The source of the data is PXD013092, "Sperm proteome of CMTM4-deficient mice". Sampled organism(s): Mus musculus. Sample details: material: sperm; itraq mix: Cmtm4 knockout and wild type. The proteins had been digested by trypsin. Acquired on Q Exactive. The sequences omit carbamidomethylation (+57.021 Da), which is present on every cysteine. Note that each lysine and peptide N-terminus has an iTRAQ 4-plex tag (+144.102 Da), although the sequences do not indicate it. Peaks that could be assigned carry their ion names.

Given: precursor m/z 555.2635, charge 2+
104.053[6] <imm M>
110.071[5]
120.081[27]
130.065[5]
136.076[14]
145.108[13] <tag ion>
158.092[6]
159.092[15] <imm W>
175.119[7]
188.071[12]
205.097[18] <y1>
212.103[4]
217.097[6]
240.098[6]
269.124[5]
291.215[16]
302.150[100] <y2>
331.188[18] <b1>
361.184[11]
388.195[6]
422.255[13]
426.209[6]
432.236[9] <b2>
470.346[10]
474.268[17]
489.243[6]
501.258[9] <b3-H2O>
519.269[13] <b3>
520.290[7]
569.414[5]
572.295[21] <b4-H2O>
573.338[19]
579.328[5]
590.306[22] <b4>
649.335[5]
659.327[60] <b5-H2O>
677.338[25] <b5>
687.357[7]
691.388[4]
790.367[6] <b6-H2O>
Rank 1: WTSASMPW
Estimated confidence: firm, 99%
Modifications: only the fixed ones; Formula: C49[13C]3H72N11[15N]O13S; Calculated mass: 1108.5134 Da; Precursor error: -0.8 ppm; From protein: Isoaspartyl peptidase/L-asparaginase (Asrgl1, Q8C0M9); Order taken from the database: none